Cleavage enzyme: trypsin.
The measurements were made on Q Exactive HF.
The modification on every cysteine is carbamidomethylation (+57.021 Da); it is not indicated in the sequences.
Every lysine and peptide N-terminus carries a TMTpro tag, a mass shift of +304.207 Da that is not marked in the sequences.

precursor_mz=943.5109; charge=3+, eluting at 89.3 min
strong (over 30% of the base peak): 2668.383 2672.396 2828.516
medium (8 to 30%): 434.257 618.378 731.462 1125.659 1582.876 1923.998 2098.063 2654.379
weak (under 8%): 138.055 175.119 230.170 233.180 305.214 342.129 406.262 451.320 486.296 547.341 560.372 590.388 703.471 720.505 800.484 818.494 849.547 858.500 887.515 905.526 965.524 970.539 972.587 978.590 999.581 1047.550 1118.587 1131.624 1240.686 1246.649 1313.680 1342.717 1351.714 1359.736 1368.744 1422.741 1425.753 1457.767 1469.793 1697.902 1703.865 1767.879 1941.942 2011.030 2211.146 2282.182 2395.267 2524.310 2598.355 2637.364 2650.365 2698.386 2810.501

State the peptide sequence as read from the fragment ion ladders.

The neutral mass is 2827.511 Da for the 3+ precursor at m/z 943.5109.

y series, read from the C-terminus, beginning at water plus a proton (19.018):
y1 175.119: +156.101 = R
y3 720.505: +545.386 = possibly K(+304.21) + L/I (order not shown)
y4 849.547: +129.042 = E
y5 978.590: +129.043 = E
y6 1125.659: +147.069 = F
y7 1240.686: +115.027 = D
y8 1368.744: +128.058 = Q
y9 1469.793: +101.049 = T
y10 1582.876: +113.083 = L/I
y11 1697.902: +115.026 = D
y13 1923.998: +226.096 = possibly E + P (order not shown)
y14 2011.030: +87.032 = S
y15 2098.063: +87.033 = S
y16 2211.146: +113.083 = L/I
y17 2282.182: +71.036 = A
y18 2395.267: +113.085 = L/I
Remainder from the last y ion to MH+: 433.25 = E with the terminal +304.21

The b series goes from the N-terminus, and its starting value is a proton (1.007):
b1 434.257: +433.250 = E with the terminal +304.21
b2 547.341: +113.084 = L/I
b3 618.378: +71.037 = A
b4 731.462: +113.084 = L/I
b5 818.494: +87.032 = S
b6 905.526: +87.032 = S
b8 1131.624: +226.098 = possibly E + P (order not shown)
b9 1246.649: +115.025 = D
b10 1359.736: +113.087 = L/I
b(n) 1703.865: +344.129 = unidentified residues

What the steps support is ELALSS[226.098 Da]DLTQDFEE[545.386 Da]R; they leave the rest open. Read L as L or I.

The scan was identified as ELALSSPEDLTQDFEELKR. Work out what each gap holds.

- PE: calculated 226.095, observed 226.098
- LK[TMTpro]: calculated 545.386, observed 545.386
Calculated mass 2827.510 Da; observed 2827.511 Da.

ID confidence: 99%
Peak assignments: 175.119 is y(1), 720.505 is y(3), 849.547 is y(4), 978.590 is y(5), 1125.659 is y(6), 1240.686 is y(7), 1368.744 is y(8), 1469.793 is y(9), 1582.876 is y(10), 1697.902 is y(11), 1923.998 is y(13), 2011.030 is y(14), 2098.063 is y(15), 2211.146 is y(16), 2282.182 is y(17), 2395.267 is y(18), 434.257 is b(1), 547.341 is b(2), 618.378 is b(3), 731.462 is b(4), 818.494 is b(5), 905.526 is b(6), 1131.624 is b(8), 1246.649 is b(9), 1359.736 is b(10), 1703.865 is b(13), 1351.714 is y(8)-17, 800.484 is b(5)-18, 887.515 is b(6)-18, 2637.364 is b(18)-17, 406.262 is a(1), 590.388 is a(3), 703.471 is a(4), 2828.516 is precursor, 342.129 is int PED, 305.214 is intact tag